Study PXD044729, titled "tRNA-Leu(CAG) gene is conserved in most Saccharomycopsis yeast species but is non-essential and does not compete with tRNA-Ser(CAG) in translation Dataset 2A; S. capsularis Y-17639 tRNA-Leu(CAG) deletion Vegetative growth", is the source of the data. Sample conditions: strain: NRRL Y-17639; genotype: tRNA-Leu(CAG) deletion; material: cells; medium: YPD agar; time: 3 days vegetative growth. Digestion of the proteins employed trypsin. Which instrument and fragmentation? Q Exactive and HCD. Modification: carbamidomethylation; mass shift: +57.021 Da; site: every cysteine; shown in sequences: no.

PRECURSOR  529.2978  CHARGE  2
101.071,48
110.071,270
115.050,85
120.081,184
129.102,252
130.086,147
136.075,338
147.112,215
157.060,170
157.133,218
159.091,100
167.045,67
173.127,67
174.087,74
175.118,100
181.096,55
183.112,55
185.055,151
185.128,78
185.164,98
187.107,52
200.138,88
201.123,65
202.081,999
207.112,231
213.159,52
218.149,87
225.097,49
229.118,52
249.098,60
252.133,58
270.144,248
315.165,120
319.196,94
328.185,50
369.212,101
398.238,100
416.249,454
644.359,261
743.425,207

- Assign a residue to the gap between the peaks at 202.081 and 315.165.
  Gap 113.084: leucine or isoleucine (L/I), residue mass 113.084.

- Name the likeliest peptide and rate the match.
  #1 SNIVDLPTAK	0.99

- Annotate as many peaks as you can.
  129.102: y1-H2O; 130.086: y1-NH3; 147.112: y1; 174.087: a2; 185.055: b2-NH3; 185.164: int(IV-CO); 200.138: y2-H2O; 201.123: y2-NH3; 202.081: b2; 213.159: int(IV); 218.149: y2; 229.118: int(DL); 252.133: int(PTA-H2O); 270.144: int(PTA); 315.165: b3; 319.196: y3; 328.185: int(IVD); 398.238: y4-H2O; 416.249: y4; 644.359: y6; 743.425: y7